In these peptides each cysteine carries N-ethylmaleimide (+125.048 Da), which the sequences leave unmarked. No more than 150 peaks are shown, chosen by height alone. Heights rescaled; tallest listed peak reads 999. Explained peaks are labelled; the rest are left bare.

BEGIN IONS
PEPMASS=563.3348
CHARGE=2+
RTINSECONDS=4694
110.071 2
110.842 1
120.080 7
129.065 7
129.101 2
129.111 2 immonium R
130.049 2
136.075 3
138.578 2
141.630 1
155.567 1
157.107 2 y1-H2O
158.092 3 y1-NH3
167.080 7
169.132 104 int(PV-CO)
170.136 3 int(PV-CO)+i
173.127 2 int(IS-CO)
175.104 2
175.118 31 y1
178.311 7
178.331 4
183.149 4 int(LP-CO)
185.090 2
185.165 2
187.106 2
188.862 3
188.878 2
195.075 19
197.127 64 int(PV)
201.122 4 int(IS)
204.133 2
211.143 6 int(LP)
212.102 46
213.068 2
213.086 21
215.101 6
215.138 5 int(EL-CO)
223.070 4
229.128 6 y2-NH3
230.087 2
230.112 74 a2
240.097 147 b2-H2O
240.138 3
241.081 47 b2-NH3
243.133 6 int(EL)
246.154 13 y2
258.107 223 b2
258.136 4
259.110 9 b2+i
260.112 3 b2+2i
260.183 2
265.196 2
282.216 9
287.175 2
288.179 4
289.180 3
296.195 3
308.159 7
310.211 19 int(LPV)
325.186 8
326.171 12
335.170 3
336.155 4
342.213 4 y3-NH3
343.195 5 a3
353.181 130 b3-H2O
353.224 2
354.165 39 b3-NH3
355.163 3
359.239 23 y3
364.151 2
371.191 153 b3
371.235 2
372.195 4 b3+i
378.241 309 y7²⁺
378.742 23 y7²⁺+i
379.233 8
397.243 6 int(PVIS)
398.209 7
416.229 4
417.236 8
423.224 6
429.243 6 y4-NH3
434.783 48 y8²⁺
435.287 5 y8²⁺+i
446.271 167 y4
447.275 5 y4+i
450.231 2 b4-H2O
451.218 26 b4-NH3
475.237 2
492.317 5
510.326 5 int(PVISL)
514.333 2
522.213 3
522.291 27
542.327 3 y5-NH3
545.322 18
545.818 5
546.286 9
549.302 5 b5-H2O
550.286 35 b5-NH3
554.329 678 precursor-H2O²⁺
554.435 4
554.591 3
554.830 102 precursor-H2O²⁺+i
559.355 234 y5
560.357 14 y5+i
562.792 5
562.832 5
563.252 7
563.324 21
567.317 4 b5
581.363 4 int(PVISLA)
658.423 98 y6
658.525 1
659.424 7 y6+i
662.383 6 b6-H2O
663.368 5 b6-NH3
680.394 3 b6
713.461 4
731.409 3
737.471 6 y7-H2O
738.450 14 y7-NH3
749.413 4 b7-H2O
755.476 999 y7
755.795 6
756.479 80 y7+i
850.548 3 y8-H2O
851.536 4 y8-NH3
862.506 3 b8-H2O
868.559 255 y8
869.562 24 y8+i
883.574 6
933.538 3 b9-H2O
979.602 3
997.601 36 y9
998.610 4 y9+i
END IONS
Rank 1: QELPVISLAR
Confidence: firm
Modified residues: none; Chemical formula: C50H88N14O15; Matched intensity: 91%; Bonds covered: 9 of 9; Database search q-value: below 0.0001

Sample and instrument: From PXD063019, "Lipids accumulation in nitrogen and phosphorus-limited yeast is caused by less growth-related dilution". Species in the dataset: Yarrowia lipolytica and Rhodotorula toruloides. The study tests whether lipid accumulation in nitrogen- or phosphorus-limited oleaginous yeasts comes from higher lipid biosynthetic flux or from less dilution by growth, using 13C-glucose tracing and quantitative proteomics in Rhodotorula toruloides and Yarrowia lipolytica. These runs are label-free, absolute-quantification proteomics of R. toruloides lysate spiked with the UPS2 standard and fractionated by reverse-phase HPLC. Conditions of this sample: strain: IFO0880; material: cells; method: label-free data-dependent acquisition, Orbitrap Fusion Lumos. The proteins underwent trypsin digestion. Dissociation method: HCD.